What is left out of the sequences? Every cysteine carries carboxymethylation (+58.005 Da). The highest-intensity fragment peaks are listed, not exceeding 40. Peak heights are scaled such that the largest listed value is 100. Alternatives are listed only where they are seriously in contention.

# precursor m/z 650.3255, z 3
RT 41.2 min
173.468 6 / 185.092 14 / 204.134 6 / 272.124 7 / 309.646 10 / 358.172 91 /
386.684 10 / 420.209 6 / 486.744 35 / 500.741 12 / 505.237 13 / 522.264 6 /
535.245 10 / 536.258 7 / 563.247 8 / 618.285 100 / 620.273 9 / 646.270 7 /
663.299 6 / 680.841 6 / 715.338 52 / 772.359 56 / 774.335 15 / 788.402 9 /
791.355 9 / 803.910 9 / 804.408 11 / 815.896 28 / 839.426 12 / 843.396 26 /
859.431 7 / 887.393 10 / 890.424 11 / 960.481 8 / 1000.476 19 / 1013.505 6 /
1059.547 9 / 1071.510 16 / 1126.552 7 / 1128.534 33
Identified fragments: 204.134 is y2 +GK; 420.209 is y4 +TD; 535.245 is y5 +N[+0.9840]; 663.299 is y6 +Q; 791.355 is y7 +Q; 890.424 is y8 +V; 680.841 is y12^2+; 803.910 is y14^2+ +FV; 839.426 is y15^2+ +A; 272.124 is b3 +GDV; 960.481 is b9; 1059.547 is b10 +V; 815.896 is b15^2+; 646.270 is y6-NH3; 774.335 is y7-NH3; 486.744 is y9-NH3^2+; 804.408 is y14^2+ isotope
Peptide: GDVAFVKDQVVQQN[+0.9840]TDGK, probability 98%
Modified residues: deamidation on N14
Calculated monoisotopic mass: 1947.9538 Da
Intensity explained: 27%
Bond coverage: 11 of 17
Residues the ladder does not order: G1-V3, F5-V6, K7-Q9, G17-K18

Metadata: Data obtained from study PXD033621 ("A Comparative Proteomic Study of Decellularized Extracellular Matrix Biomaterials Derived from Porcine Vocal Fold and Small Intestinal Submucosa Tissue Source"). Origin (species): Sus scrofa. Experimental condition: material: vocal fold; treatment: native (not decellularized). Enzyme used for proteolysis: trypsin. Spectra from Orbitrap Fusion.